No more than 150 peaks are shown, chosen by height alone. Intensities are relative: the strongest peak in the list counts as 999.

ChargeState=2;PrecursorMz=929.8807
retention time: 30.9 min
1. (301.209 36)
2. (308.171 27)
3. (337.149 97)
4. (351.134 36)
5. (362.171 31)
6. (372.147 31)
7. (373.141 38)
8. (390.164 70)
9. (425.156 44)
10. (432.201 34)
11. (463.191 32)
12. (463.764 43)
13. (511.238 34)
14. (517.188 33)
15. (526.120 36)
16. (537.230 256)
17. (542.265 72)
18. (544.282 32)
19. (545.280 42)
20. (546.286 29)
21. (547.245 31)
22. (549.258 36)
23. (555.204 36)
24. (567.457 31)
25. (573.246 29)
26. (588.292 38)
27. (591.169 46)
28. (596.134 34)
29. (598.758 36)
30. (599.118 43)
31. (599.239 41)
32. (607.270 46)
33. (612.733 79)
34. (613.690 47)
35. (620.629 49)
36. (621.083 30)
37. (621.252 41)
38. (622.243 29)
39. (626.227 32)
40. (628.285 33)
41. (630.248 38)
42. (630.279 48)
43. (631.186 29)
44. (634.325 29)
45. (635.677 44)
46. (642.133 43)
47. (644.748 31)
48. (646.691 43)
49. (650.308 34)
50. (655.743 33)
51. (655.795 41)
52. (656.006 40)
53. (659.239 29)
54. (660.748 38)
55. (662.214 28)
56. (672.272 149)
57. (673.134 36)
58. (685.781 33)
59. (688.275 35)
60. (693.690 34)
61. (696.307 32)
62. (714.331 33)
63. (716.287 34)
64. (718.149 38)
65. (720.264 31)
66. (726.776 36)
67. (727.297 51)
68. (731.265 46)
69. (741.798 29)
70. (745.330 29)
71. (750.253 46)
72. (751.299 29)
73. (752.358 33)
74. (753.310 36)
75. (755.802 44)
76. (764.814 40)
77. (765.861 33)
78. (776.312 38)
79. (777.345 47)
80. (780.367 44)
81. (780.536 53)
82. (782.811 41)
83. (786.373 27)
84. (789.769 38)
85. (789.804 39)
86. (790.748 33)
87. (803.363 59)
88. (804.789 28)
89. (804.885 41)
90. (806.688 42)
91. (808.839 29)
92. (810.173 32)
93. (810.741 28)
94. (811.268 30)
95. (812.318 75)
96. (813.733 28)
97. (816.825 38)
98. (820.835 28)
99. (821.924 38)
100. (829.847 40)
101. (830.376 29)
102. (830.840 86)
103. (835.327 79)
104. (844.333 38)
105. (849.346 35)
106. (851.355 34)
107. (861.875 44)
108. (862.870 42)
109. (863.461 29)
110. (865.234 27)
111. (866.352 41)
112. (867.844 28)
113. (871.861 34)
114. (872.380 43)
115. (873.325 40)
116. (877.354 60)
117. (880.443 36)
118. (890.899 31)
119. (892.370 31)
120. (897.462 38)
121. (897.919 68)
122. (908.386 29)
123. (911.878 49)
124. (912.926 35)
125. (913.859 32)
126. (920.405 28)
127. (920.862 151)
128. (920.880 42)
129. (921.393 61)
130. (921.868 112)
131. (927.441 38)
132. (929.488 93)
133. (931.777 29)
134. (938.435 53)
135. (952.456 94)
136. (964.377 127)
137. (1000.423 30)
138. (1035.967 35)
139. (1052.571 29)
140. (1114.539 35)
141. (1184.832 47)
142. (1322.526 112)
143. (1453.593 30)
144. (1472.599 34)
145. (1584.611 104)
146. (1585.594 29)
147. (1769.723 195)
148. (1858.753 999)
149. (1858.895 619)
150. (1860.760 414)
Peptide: MRDGPDYESGDVFDGQA
How sure: 0.90
Modified residues: none
Elemental formula: C77H111N21O31S
Theoretical neutral mass: 1857.7476 Da
Precursor mass error: -0.4 ppm
Explained intensity: 27%
Bond coverage: 7 of 16
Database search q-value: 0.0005
Marked peaks: 390.164: y4, 537.230: y5, 672.272: b6, 835.327: b7, 964.377: b8, 1322.526: b12, 1584.611: b14, 1769.723: b16, 372.147: y4-H2O, 373.141: y4-NH3, 877.354: y9-H2O, 726.776: b13-NH3(2+), 812.318: b15-H2O(2+), 920.880: precursor-H2O(2+), 1858.753: precursor

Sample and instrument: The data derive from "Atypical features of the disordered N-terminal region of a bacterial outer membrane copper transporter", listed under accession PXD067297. Source species: Caulobacter vibrioides NA1000. Sample details: strain: NA1000; medium: PYE. Proteins were digested with trypsin. Measured on timsTOF Pro.